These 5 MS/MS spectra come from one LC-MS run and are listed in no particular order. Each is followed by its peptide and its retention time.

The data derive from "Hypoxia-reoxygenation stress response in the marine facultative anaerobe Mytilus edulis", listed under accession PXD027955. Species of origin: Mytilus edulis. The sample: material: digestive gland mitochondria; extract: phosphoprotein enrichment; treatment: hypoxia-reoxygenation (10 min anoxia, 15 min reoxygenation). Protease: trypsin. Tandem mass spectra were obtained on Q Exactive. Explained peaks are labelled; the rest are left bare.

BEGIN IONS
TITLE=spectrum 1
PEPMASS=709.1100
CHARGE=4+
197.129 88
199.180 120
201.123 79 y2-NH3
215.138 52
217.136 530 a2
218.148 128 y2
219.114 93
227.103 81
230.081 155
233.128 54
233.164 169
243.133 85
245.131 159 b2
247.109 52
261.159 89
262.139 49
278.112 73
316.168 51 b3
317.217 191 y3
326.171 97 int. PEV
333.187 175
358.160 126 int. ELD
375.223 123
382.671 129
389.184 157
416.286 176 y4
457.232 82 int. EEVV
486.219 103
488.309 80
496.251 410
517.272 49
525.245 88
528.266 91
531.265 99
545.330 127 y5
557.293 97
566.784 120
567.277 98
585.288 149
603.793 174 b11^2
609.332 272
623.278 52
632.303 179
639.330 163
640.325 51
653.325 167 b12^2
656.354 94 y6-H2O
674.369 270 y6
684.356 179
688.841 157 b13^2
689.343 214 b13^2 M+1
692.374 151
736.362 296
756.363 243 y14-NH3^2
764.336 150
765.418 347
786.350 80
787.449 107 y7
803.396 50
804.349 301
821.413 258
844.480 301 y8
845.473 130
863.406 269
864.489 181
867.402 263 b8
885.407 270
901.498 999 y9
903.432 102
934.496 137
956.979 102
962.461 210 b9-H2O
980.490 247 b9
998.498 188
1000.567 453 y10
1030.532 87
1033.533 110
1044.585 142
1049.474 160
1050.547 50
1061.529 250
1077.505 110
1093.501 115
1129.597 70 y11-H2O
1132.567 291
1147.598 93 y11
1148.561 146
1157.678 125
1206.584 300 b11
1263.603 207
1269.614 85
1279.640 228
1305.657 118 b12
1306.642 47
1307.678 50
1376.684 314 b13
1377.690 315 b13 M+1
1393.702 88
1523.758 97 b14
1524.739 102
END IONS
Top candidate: IMAGELDHLPEVAFYM[Oxidation]VGGIEEVVAK
Confidence: almost certain
Eluted at 144.1 min

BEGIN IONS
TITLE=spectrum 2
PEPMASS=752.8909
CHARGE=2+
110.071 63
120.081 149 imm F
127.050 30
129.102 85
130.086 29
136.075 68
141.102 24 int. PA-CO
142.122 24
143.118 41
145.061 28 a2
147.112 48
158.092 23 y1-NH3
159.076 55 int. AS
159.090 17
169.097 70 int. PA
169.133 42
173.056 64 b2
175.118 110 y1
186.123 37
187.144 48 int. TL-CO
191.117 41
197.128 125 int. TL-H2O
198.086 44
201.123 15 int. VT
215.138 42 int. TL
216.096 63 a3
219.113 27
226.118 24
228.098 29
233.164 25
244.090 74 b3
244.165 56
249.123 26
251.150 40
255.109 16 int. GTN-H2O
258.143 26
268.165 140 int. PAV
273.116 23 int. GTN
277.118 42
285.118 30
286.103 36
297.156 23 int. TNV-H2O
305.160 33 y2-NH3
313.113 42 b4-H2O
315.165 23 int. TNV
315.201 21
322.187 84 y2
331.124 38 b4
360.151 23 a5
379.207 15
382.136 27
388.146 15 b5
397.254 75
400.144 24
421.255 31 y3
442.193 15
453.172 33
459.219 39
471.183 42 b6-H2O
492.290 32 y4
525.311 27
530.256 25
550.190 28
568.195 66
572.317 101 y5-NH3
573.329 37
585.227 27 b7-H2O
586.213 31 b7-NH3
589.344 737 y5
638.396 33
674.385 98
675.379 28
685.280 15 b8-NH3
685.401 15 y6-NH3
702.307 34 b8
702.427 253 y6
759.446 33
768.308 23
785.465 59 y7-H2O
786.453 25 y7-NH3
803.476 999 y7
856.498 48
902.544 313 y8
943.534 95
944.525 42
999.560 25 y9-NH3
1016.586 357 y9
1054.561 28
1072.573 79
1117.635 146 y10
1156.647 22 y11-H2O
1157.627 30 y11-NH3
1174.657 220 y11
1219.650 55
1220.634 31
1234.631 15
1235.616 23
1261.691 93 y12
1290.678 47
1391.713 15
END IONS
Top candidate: GDASGTNVTLPAVFR
Confidence: almost certain
Eluted at 97.4 min

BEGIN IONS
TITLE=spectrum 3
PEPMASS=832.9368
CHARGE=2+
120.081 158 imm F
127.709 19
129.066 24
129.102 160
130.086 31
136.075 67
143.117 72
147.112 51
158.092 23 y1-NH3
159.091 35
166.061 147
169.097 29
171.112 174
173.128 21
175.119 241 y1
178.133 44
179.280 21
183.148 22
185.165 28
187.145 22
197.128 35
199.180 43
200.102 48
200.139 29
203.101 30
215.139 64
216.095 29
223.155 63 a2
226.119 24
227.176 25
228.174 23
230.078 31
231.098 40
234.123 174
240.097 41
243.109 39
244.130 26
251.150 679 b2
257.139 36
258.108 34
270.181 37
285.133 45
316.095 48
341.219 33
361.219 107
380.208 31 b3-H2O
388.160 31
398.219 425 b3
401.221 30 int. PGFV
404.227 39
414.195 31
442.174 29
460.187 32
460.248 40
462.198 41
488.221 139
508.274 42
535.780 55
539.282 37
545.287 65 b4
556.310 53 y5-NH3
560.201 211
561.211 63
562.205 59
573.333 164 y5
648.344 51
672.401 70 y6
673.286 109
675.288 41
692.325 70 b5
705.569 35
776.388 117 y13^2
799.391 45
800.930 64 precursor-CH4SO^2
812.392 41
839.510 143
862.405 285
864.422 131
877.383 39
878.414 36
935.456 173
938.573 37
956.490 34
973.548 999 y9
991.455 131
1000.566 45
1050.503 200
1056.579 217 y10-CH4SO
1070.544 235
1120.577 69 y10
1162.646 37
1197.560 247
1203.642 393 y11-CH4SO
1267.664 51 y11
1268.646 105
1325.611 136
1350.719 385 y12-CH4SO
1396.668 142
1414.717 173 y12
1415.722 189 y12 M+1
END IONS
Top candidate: LHFFM[Oxidation]PGFVPLTSR
Confidence: almost certain
Eluted at 99.4 min

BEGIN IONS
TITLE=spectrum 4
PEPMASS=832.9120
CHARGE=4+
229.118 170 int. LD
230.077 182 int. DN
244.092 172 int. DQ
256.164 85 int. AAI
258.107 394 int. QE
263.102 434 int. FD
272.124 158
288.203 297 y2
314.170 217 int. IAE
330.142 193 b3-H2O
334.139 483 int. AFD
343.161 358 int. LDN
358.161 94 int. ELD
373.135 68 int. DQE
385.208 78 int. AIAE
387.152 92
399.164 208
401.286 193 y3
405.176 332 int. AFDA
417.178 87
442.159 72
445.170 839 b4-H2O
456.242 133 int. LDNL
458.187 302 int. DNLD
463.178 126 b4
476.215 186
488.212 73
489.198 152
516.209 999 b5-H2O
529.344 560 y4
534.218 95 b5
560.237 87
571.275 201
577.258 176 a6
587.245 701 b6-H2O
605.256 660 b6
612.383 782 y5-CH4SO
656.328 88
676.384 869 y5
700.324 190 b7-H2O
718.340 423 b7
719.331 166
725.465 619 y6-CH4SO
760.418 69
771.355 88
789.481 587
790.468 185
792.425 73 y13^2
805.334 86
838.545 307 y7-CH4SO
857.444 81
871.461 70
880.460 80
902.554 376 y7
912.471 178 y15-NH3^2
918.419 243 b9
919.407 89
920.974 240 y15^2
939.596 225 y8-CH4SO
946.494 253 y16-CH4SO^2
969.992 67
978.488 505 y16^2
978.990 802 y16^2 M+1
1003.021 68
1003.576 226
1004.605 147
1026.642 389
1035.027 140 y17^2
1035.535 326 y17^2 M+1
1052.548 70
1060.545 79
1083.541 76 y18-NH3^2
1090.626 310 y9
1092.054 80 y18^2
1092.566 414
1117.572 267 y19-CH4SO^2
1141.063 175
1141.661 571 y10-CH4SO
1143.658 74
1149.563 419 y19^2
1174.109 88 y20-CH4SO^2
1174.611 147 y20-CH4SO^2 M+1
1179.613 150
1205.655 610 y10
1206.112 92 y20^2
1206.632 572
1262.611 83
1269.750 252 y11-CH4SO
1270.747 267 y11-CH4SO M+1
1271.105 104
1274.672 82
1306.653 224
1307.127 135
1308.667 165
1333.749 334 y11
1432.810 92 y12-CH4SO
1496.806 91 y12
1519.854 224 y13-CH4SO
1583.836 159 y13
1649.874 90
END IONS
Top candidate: EAFDAAIAELDNLDQESYKDSTLIM[Oxidation]QLLR
Confidence: almost certain
Eluted at 152.5 min

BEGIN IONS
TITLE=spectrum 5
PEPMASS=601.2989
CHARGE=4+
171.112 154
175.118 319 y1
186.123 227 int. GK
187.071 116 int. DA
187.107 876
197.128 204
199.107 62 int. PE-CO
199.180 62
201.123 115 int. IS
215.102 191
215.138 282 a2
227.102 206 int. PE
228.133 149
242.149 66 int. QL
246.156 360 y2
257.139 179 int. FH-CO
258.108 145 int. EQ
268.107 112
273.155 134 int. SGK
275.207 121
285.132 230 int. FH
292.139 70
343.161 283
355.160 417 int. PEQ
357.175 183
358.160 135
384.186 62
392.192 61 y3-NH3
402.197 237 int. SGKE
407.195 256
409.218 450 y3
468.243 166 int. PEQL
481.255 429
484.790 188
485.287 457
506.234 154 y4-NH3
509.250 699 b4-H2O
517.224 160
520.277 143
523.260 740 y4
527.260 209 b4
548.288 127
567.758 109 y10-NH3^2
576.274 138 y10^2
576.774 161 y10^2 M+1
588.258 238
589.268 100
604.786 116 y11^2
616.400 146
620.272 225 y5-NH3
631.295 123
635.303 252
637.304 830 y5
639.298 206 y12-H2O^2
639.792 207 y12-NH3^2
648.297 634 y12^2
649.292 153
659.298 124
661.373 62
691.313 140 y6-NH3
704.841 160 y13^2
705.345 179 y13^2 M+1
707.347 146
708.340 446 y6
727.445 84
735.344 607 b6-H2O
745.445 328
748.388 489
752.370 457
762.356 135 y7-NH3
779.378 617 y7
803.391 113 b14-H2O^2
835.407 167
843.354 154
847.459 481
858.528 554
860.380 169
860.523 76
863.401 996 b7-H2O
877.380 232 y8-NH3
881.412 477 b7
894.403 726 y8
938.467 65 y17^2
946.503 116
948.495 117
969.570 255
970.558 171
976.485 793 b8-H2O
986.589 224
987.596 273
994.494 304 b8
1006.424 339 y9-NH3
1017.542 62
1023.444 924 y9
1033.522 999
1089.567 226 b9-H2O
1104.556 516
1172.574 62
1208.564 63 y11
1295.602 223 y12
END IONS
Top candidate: ELFHPEQLISGKEDAANNYAR
Confidence: almost certain
Eluted at 89.8 min